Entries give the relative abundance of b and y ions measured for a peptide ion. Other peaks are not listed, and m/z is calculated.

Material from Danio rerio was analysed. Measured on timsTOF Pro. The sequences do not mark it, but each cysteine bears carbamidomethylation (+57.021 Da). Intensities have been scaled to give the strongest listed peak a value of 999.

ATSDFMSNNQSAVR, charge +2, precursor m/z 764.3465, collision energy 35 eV
274.187	447	y2
345.224	292	y3
375.151	406	b4
432.257	601	y4
522.219	999	b5
560.315	211	y5
653.260	292	b6
674.358	398	y6
740.292	309	b7
788.401	374	y7
854.335	398	b8
875.433	617	y8
968.378	244	b9
1006.473	544	y9
1096.436	81	b10
1153.542	374	y10
1268.569	162	y11
1353.574	73	b13
1355.601	89	y12

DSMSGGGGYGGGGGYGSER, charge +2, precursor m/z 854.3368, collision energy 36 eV
304.162	388	y2
334.107	447	b3
391.194	858	y3
421.139	294	b4
448.215	552	y4
478.160	623	b5
535.182	153	b6
592.203	447	b7
611.278	376	y5
649.225	188	b8
668.300	129	y6
725.321	364	y7
782.343	294	y8
812.288	106	b9
839.364	823	y9
869.309	611	b10
896.386	999	y10
926.331	282	b11
983.352	517	b12
1040.374	106	b13
1059.449	494	y11
1097.395	435	b14
1116.470	106	y12
1173.492	106	y13
1230.513	129	y14
1260.459	106	b15
1287.535	247	y15
1317.480	212	b16
1374.567	540	y16
1404.512	259	b17
1533.555	118	b18

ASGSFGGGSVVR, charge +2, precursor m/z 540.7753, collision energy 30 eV
303.130	163	b4
373.256	124	y3
450.198	53	b5
460.288	61	y4
507.220	51	b6
517.309	66	y5
564.241	56	b7
574.331	270	y6
631.352	999	y7
778.421	175	y8
865.453	95	y9
906.432	83	b11
922.474	141	y10
1009.506	22	y11

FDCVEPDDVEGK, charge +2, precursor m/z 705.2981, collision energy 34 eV
204.134	554	y2
263.103	540	b2
333.177	621	y3
423.133	742	b3
432.245	661	y4
522.202	959	b4
547.272	999	y5
651.244	270	b5
662.299	122	y6
759.352	554	y7
863.324	149	b7
888.395	338	y8
987.463	500	y9
1147.494	135	y10
1262.521	257	y11

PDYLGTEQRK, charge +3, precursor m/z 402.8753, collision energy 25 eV
213.087	310	b2
280.661	253	y4++
303.214	207	y2
331.185	258	y5++
359.696	327	y6++
376.150	299	b3
416.238	999	y7++
431.272	356	y3
489.234	247	b4
497.769	683	y8++
546.256	121	b5
555.283	201	y9++
560.315	620	y4
647.304	52	b6
661.363	52	y5
718.384	896	y6
831.468	603	y7
994.532	63	y8

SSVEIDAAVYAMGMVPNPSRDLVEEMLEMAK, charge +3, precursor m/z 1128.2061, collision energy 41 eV
274.140	225	b3
403.182	999	b4
516.266	128	b5
631.293	179	b6
702.330	174	b7
773.368	238	b8
824.408	225	y14++
872.436	188	b9
929.956	183	y16++
979.490	105	y17++
1035.499	50	b10
1073.521	192	y19++
1096.012	50	b21++
1139.041	55	y20++
1174.559	147	y21++
1237.577	380	b12
1256.091	234	y22++
1305.625	115	y23++
1307.622	101	y11
1376.662	105	y25++
1555.239	41	y28++

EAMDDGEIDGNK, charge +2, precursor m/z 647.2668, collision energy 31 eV
261.156	621	y2
433.204	122	y4
546.288	999	y5
732.352	500	y7
847.379	110	y8
962.406	122	y9
1093.447	548	y10

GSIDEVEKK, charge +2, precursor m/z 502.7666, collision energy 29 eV
258.145	121	b3
275.208	321	y2
373.172	158	b4
404.250	202	y3
502.214	53	b5
503.319	229	y4
601.283	145	b6
632.361	302	y5
730.325	76	b7
747.388	999	y6
858.420	68	b8
860.472	152	y7

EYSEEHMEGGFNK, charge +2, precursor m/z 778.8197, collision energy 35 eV
380.145	478	b3
509.188	803	b4
522.267	217	y5
638.230	565	b5
651.310	586	y6
775.289	456	b6
782.350	999	y7
906.330	217	b7
919.409	434	y8
1035.372	239	b8

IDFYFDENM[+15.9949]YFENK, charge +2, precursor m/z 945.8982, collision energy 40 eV
229.118	183	b2
261.156	882	y2
376.187	982	b3
390.198	400	y3
537.267	999	y4
539.250	366	b4
686.318	166	b5
700.330	666	y5
801.345	816	b6
847.365	433	y6
930.388	466	b7
961.408	782	y7
1090.451	166	y8
1205.478	433	y9
1352.546	599	y10
1354.530	150	b10
1515.610	616	y11

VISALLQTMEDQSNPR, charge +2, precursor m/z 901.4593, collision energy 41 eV
272.172	599	y2
371.229	311	b4
484.313	200	b5
601.305	932	y5
716.332	244	y6
826.503	599	b8
845.375	200	y7
976.415	688	y8
1077.463	533	y9
1205.521	999	y10

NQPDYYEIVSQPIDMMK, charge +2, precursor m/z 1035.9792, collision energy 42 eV
243.109	999	b2
278.153	807	y2
340.162	903	b3
409.194	538	y3
455.188	192	b4
524.221	730	y4
618.252	596	b5
637.305	788	y5
734.358	173	y6
781.315	788	b6
862.416	538	y7
910.358	173	b7
949.448	423	y8
1023.442	173	b8
1048.517	480	y9
1122.510	192	b9
1290.643	864	y11